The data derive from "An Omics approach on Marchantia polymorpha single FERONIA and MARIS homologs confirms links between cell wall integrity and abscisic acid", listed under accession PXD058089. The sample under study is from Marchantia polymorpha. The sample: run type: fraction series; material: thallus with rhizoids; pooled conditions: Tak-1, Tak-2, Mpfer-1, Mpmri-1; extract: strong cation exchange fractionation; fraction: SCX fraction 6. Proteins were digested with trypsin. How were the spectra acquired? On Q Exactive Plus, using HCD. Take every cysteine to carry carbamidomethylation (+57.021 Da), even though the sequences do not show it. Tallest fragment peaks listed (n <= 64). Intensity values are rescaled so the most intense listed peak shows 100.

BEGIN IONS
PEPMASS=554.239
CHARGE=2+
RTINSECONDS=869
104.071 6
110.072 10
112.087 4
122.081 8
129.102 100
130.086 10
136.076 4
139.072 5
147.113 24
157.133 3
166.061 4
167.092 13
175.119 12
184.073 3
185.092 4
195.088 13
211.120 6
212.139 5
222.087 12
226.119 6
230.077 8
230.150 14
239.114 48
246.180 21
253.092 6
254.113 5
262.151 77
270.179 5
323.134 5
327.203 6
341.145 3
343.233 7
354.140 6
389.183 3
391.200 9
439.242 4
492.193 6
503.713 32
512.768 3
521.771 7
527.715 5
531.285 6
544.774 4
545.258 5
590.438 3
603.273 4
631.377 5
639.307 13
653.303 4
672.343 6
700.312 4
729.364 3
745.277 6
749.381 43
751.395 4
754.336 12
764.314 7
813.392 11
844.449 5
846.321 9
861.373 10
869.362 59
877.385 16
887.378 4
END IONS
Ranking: {"THDDYVDSR": "99%"}
Molecular formula: C45H66N14O19 | Monoisotopic mass: 1106.4629 Da | Explained intensity: 38% | Measured neutral mass: 1106.463 Da
Fragment matches: 110.072 (imm(H)), 112.087 (imm(R-NH3)), 136.076 (imm(Y)), 175.119 (y1+), 211.120 (a2+), 239.114 (b2+), 262.151 (y2+), 354.140 (b3+), 503.713 (y8++), 639.307 (y5+), 754.336 (y6+), 846.321 (b7+), 869.362 (y7+)